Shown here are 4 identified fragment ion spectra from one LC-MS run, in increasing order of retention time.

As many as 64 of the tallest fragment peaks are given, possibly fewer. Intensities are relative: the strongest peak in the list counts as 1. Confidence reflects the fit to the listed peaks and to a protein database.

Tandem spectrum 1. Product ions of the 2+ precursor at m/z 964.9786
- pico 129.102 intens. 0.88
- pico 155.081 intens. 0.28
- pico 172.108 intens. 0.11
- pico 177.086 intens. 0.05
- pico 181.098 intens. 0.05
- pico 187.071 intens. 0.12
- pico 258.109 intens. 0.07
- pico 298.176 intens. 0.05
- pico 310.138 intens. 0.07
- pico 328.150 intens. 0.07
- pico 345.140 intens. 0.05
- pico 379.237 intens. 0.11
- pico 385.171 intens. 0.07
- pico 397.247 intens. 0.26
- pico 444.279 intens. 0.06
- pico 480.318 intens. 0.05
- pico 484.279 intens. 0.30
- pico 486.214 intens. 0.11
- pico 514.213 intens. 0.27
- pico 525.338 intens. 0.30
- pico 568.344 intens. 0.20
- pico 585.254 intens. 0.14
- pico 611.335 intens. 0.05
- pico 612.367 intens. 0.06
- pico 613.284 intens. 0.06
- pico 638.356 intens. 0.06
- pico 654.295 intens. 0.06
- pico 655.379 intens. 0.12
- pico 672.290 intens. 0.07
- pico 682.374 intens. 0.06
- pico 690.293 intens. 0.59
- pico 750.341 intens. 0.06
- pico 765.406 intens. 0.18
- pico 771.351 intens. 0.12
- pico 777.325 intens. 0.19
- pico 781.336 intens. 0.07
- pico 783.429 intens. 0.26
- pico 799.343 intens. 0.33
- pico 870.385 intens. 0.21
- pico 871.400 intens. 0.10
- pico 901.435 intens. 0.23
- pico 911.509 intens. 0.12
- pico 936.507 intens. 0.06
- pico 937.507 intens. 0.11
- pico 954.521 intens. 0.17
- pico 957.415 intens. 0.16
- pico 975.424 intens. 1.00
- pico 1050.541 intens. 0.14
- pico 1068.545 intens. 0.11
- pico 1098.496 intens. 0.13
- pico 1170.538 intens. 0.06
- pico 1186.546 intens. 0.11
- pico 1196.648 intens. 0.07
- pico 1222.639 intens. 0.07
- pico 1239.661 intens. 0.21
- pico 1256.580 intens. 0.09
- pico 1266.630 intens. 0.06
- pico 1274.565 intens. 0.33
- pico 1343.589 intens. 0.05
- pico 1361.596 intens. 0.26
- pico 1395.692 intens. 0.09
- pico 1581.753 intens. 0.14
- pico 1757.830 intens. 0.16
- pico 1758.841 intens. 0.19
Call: (+43.01)-KPVTVSPTTPTSPTEGEAS
Est. probability: 90%
Fragment assignments: b1 172.108, y2 177.086, int(GEA) 258.109, int(PVT) 298.176, int(PTE-H2O) 310.138, int(PTE) 328.150, y4-H2O 345.140, int(PTEG) 385.171, int(PVTVS) 484.279, int(PTEGE) 514.213, b5 568.344, int(PTEGEA) 585.254, b12-H2O^2 611.335, int(PTSPTE) 613.284, b6-NH3 638.356, b6 655.379, y7-H2O 672.290, y7 690.293, y8 777.325, b9-H2O 936.507, b9-NH3 937.507, b9 954.521, y10-H2O 957.415, y10 975.424, b12-NH3 1222.639, b12 1239.661, y13-H2O 1256.580, y13 1274.565, y14-H2O 1343.589, y14 1361.596, y18 1757.830, y18 13C 1758.841

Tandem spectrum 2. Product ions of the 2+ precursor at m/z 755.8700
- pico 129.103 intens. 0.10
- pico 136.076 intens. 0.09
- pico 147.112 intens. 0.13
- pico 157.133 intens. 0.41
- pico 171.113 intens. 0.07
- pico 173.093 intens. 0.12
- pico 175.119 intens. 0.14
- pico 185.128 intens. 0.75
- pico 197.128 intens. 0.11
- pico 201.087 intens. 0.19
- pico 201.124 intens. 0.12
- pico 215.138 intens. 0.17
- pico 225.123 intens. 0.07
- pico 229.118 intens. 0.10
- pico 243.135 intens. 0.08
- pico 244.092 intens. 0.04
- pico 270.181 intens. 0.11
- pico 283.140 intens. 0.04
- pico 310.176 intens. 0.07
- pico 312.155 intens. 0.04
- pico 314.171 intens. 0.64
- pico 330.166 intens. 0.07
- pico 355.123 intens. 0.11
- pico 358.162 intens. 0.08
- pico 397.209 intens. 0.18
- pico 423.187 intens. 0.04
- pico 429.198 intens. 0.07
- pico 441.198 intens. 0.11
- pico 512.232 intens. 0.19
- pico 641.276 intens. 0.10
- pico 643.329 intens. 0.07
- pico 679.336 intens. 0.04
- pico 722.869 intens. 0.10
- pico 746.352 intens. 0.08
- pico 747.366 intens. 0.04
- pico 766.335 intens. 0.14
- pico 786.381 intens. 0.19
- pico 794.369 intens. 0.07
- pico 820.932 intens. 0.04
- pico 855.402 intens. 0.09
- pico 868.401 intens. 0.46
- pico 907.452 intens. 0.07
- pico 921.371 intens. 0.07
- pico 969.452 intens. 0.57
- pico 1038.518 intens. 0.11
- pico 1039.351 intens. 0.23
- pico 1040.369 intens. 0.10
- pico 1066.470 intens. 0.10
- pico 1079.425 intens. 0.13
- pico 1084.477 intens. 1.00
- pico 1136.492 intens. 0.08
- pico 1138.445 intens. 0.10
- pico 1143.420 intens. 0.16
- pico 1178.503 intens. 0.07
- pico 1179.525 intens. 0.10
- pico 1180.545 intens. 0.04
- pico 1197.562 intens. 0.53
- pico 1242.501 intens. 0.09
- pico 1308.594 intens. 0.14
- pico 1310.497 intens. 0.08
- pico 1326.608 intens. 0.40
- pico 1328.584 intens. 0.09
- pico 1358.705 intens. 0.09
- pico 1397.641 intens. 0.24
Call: IAELDTLNEDSYK
Est. probability: 99%
Fragment assignments: y1-H2O 129.103, immonium Y 136.076, y1 147.112, a2 157.133, int(AE-CO) 173.093, b2 185.128, int(TL-H2O) 197.128, int(AE) 201.087, int(LD-CO) 201.124, int(TL) 215.138, int(EL-H2O) 225.123, int(LD) 229.118, int(EL) 243.135, int(NE) 244.092, y2 310.176, int(LDT-H2O) 312.155, b3 314.171, int(LDT) 330.166, int(ELD) 358.162, y3 397.209, int(AELD) 429.198, y4 512.232, y5 641.276, b6 643.329, y7 868.401, y8 969.452, y9-H2O 1066.470, y9 1084.477, y10-NH3 1180.545, y10 1197.562, y11-H2O 1308.594, y11 1326.608, y12 1397.641

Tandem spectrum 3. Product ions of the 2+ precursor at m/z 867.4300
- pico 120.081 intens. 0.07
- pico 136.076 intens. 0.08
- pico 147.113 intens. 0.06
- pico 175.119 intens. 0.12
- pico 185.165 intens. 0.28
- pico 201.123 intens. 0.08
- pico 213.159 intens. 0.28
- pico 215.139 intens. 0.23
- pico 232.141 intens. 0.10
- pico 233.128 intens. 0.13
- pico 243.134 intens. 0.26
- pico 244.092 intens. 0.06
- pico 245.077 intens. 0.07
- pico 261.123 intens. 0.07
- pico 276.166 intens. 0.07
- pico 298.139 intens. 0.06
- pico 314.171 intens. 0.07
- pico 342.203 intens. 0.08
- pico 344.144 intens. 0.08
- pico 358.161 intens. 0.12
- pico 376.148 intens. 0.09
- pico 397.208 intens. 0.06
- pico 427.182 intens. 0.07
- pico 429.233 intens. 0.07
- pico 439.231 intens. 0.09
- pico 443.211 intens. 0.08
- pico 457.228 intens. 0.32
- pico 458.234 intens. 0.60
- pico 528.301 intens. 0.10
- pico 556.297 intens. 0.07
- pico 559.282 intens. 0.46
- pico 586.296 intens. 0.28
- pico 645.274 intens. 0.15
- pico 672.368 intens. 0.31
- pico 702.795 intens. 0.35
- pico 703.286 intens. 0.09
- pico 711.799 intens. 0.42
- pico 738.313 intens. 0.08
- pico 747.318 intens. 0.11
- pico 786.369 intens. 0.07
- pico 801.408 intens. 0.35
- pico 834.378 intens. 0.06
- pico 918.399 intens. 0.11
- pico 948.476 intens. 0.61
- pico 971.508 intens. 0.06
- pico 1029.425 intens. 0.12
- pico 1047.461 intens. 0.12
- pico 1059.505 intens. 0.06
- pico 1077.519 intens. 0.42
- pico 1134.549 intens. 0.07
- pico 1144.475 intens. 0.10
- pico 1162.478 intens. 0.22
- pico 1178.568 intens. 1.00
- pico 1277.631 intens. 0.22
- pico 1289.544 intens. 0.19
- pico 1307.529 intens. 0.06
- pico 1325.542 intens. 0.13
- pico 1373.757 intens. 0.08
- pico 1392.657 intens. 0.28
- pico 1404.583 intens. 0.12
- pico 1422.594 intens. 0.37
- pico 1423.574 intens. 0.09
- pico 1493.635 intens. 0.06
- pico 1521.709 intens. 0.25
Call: VLEDVTEFEITPEGR
Est. probability: 99%
Fragment assignments: immonium F 120.081, y1 175.119, a2 185.165, int(VT) 201.123, b2 213.159, int(IT) 215.139, y2 232.141, int(LE) 243.134, int(ED) 245.077, b3 342.203, int(EDV) 344.144, int(LED) 358.161, a4 429.233, b4 457.228, y4 458.234, a5 528.301, b5 556.297, y5 559.282, y6 672.368, y7 801.408, y8 948.476, y9-H2O 1059.505, y9 1077.519, y10 1178.568, y11 1277.631, y12 1392.657, y13 1521.709

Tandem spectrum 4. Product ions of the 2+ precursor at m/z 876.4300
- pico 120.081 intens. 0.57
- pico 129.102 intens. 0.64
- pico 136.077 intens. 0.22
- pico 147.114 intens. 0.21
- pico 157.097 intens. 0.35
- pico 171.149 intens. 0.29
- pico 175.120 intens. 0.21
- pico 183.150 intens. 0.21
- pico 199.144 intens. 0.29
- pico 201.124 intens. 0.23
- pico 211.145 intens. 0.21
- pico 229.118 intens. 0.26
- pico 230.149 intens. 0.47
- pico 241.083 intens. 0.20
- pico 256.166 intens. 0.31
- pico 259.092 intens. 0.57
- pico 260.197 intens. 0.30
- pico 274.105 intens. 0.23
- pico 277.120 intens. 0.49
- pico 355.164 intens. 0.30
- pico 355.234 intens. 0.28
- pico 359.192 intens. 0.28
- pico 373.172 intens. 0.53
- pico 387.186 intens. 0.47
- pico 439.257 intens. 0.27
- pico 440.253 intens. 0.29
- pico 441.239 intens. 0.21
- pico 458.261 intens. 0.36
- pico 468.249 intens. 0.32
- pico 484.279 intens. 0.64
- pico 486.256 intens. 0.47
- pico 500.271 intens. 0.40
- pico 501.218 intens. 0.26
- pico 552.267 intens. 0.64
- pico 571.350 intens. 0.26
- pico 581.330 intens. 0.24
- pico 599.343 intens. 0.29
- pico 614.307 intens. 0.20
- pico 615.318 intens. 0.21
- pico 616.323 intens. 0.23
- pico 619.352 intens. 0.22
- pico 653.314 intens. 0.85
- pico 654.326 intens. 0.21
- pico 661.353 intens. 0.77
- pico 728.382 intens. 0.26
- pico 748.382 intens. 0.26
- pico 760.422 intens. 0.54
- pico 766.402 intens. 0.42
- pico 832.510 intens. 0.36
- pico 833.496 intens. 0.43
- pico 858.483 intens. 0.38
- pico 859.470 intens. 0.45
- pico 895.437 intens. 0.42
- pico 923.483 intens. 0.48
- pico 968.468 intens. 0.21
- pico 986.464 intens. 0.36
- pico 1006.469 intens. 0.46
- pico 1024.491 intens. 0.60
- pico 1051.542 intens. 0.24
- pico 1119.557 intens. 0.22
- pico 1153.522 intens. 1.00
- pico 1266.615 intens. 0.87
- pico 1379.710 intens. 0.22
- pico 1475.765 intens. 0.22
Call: VGTDLLEEEITKFEE
Est. probability: 99%
Fragment assignments: immonium F 120.081, a2 129.102, b2 157.097, int(DL-CO) 201.124, int(DL) 229.118, a3 230.149, y2-H2O 259.092, int(GTD) 274.105, int(FE) 277.120, b4-H2O 355.164, b4 373.172, int(GTDL) 387.186, a5 458.261, b5-H2O 468.249, b5 486.256, int(LEEE) 501.218, y4 552.267, a6 571.350, b6-H2O 581.330, b6 599.343, y5 653.314, b7 728.382, y6-H2O 748.382, y6 766.402, y7 895.437, b9-H2O 968.468, b9 986.464, y8-H2O 1006.469, y8 1024.491, y9 1153.522, y10 1266.615, y11 1379.710, b13 1475.765

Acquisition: Species sampled: Homo sapiens. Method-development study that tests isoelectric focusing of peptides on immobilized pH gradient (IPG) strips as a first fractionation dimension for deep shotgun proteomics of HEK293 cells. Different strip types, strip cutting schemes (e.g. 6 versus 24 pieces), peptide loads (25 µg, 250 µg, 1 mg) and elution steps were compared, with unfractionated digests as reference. Sample conditions: run type: fraction series; strain: HEK293; material: cells; fraction: 04. Fragmentation used: HCD.